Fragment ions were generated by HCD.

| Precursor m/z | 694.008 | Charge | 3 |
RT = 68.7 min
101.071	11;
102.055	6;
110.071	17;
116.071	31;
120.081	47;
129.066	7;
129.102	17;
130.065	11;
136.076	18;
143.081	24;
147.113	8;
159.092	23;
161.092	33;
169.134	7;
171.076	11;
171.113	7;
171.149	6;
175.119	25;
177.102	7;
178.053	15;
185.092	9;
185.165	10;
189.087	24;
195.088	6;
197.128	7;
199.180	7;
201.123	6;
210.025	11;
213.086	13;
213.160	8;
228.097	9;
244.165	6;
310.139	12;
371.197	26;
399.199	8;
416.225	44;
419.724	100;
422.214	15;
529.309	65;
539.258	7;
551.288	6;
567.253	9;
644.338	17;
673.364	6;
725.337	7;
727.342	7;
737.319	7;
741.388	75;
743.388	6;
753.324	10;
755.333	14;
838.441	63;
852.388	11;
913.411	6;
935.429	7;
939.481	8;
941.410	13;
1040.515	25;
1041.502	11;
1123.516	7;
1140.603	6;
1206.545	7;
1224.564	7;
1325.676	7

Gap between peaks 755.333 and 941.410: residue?
Delta = 186.077; match: tryptophan (W) (residue mass 186.079).

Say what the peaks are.
y1 (175.119); y4 (416.225); y5 (529.309); y6 (644.338); y7 (741.388); y7++ (371.197); y8 (838.441); y8++ (419.724); y9 (939.481); y12 (1325.676); b2 (189.087); b8 (755.333); b9 (941.410); y4-NH3 (399.199); b2-H2O (171.076); b3-H2O (228.097); b8-H2O (737.319); b11-H2O (1123.516); b12-H2O (1224.564); a2 (161.092); a9 (913.411); internal LG (171.113); internal PD-CO (185.092); internal GH (195.088); internal VT (201.123); internal PD (213.086); internal PPD (310.139); immonium H (110.071); immonium W (159.092)

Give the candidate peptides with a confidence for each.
{"STGSDLGHWVTTPPDIPGSR": "99%"}

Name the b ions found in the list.
b2, b8 and b9.

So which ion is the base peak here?
The ion at m/z 419.724 is y8++, corresponding to the last 8 residues (PPDIPGSR), charge 2+.

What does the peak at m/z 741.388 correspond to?
m/z 741.388 is labelled y7, which refers to the last 7 residues (PDIPGSR), charge 1+.